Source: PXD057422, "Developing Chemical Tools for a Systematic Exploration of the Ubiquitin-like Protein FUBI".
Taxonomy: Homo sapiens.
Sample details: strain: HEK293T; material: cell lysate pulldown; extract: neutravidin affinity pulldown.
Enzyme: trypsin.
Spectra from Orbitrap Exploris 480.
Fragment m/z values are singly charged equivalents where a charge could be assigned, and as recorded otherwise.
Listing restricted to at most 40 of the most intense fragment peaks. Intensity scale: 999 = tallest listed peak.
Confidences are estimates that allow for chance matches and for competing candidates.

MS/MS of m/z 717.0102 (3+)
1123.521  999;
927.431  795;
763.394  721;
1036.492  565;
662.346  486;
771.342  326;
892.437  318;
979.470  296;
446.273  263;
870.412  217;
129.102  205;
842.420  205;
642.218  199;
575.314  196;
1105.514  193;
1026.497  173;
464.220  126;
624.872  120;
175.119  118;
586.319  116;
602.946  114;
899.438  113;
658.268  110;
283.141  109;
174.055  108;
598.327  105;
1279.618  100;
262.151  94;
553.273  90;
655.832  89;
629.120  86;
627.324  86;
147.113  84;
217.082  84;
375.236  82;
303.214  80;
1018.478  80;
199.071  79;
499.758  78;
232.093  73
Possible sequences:
  GTHTGVW(diox)VGVSGSETSEALSR, 90%
Mods: dioxidation on W7
Elemental formula: C89H141N27O35
Precursor error: +0.2 ppm
Intensity explained: 80%
Bonds covered: 15 of 20
From protein: Fatty acid synthase (FASN, P49327)
Protein's organism: Homo sapiens
Peak assignments: 1123.521 [y11] | 927.431 [b9] | 763.394 [y7] | 1036.492 [y10] | 662.346 [y6] | 771.342 [b7] | 892.437 [y8] | 979.470 [y9] | 446.273 [y4] | 870.412 [b8] | 842.420 [a8] | 575.314 [y5] | 1105.514 [y11-H2O] | 1026.497 [b10] | 464.220 [b9^2] | 175.119 [y1] | 899.438 [a9] | 1279.618 [y13] | 262.151 [y2] | 553.273 [b6] | 217.082 [int SE] | 375.236 [y3] | 1018.478 [y10-H2O] | 199.071 [int SE-H2O] | 232.093 [int SGS]